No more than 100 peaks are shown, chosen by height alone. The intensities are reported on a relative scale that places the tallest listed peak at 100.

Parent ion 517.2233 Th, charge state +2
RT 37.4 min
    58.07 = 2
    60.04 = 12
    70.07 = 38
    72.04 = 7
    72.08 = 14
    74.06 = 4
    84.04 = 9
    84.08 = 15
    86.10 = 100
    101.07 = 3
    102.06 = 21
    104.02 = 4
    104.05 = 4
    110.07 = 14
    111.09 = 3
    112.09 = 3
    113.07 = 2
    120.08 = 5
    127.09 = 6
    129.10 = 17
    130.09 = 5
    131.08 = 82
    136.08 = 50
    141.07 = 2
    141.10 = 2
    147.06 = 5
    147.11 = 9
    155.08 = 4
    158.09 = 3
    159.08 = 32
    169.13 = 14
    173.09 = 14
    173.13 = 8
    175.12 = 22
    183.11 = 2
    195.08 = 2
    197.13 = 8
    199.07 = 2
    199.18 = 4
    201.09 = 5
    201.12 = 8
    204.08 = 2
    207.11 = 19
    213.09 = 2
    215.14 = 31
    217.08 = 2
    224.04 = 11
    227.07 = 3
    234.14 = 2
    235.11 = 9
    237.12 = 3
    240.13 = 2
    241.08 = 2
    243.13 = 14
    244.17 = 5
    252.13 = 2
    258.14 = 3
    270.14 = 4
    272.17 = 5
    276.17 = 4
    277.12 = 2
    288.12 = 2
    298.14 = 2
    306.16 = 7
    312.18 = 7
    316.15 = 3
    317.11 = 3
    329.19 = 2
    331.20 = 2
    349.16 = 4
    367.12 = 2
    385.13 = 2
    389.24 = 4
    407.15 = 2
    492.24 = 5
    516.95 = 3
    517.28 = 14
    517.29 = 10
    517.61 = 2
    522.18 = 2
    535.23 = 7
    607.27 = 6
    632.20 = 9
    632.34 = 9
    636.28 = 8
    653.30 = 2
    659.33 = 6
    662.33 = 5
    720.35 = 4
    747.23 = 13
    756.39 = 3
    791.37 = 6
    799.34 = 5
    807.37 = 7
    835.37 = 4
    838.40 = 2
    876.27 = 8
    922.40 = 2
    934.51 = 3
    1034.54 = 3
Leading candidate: YAYTGEC(+71.04)R
Reliability: 90%
Other candidates: none
Molecular formula: C44H64N12O15S
Monoisotopic mass: 1032.4335 Da
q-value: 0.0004
Measured neutral mass: 1032.432 Da
Ion assignments:
y1 175.12
y2 349.16
y4 535.23
y5 636.28
y6 799.34
b2 235.11
y1-NH3 158.09
a2 207.11
imm. T 74.06
imm. E-H2O 84.04
imm. E 102.06
imm. R-NH3 112.09
imm. Y 136.08

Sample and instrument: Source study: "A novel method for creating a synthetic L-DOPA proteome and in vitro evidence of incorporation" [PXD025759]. Sample from Homo sapiens. Protease used: trypsin. The spectra were recorded on Q Exactive.